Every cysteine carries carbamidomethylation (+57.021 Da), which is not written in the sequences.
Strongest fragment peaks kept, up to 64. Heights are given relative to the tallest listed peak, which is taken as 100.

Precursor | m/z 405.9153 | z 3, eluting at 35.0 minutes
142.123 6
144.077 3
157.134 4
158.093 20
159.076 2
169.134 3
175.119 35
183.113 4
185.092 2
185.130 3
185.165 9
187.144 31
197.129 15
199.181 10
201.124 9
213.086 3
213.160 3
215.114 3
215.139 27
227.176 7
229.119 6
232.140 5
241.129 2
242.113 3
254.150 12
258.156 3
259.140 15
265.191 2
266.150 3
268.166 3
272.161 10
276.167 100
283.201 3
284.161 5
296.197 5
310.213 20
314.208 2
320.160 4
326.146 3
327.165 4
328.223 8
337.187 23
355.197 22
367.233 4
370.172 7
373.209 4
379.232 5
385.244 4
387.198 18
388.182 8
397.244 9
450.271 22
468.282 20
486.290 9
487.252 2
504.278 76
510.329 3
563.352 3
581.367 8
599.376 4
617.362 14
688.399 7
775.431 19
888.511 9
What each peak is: [(175.119, "y(1) +R"), (276.167, "y(2) +T"), (504.278, "y(4) +VE"), (617.362, "y(5) +L"), (688.399, "y(6) +A"), (775.431, "y(7) +S"), (888.511, "y(8) +L"), (215.139, "b(2) +IT"), (328.223, "b(3) +L"), (599.376, "b(6) +LSA"), (158.093, "y(1)-17"), (258.156, "y(2)-18"), (259.140, "y(2)-17"), (387.198, "y(3)-18"), (388.182, "y(3)-17"), (487.252, "y(4)-17"), (197.129, "b(2)-18"), (310.213, "b(3)-18"), (510.329, "b(5)-18"), (581.367, "b(6)-18"), (187.144, "a(2)"), (157.134, "int. AL-28"), (159.076, "int. SA"), (183.113, "int. LS-18"), (185.130, "int. AL"), (185.165, "int. LV-28"), (199.181, "int. LL-28"), (201.124, "int. LS"), (213.160, "int. LV"), (227.176, "int. LL"), (229.119, "int. VE"), (254.150, "int. LSA-18"), (272.161, "int. LSA"), (296.197, "int. LLS-18"), (314.208, "int. LLS"), (385.244, "int. LLSA")]
Peptide: ITLLSALVETR, probability 0.99
PTMs: none
Molecular formula: C54H98N14O17
Protein match: Alpha-1-antichymotrypsin (SERPINA3, P01011)
Protein positions: 380-390
Taxon: Homo sapiens
Measured neutral mass: 1214.724 Da
Order not shown by the fragments: I1-T2, V8-E9

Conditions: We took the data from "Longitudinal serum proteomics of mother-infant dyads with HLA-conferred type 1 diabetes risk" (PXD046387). Sample: Homo sapiens. Conditions of this sample: material: serum; clinical group: HLA-conferred type 1 diabetes risk. Digestion enzyme: trypsin. Note that the data were acquired on Q Exactive HF with HCD fragmentation.